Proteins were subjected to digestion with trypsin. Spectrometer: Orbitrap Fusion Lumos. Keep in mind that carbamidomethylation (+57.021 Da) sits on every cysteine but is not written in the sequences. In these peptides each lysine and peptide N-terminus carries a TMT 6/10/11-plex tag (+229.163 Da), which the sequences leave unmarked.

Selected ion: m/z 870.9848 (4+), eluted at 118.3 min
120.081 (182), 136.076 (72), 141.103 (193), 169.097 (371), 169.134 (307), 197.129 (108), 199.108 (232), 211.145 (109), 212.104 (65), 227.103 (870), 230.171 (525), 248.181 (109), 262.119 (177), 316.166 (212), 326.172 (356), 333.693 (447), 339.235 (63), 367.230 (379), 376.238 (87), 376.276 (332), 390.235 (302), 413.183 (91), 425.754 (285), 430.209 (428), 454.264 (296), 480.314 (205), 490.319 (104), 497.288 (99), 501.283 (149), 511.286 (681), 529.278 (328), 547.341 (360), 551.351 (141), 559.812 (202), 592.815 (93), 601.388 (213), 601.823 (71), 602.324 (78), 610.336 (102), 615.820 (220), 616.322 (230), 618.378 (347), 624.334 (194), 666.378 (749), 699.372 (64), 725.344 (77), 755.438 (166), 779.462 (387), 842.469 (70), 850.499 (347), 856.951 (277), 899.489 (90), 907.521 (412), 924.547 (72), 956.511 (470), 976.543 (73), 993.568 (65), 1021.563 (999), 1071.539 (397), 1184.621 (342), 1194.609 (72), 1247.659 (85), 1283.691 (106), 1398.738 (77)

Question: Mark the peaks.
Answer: 376.276 = y1 +K, 490.319 = y2 +N, 547.341 = y3 +G, 618.378 = y4 +A, 755.438 = y5 +H, 842.469 = y6 +S, 899.489 = y7 +G, 956.511 = y8 +G, 1071.539 = y9 +N[+0.9840], 1184.621 = y10 +I, 592.815 = y10(2+), 1283.691 = y11 +V, 699.372 = y12(2+) +N, 856.951 = y15(2+) +PAF, 367.230 = b1 +H, 480.314 = b2 +I, 551.351 = b3 +A, 666.378 = b4 +D, 333.693 = b4(2+), 779.462 = b5 +L, 390.235 = b5(2+), 850.499 = b6 +A, 425.754 = b6(2+), 907.521 = b7 +G, 454.264 = b7(2+), 1021.563 = b8 +N, 511.286 = b8(2+), 559.812 = b9(2+) +P, 1247.659 = b10 +E, 624.334 = b10(2+), 615.820 = b10-17(2+), 339.235 = a1, 993.568 = a8, 141.103 = int(PA-28), 169.097 = int(PA), 169.134 = int(PV-28), 197.129 = int(PV), 199.108 = int(PE-28), 211.145 = int(LP), 212.104 = int(NP), 227.103 = int(PE), 262.119 = int(FN), 316.166 = int(PAF), 326.172 = int(PEV), 430.209 = int(PAFN), 529.278 = int(PAFNV), 120.081 = imm F, 230.171 = whole tag, 616.322 = b10-17(2+) 13C

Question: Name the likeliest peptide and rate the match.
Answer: {"HIADLAGNPEVILPVPAFNVIN[+0.9840]GGSHAGNK": "99%"}

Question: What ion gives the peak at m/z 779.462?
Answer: The peak at m/z 779.462 belongs to b5, i.e. the first 5 residues (HIADL), charge 1+.

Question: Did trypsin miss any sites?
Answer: No missed cleavages.

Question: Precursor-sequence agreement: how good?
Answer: Referenced to the computed m/z of 870.9805, the error is +4.9 ppm.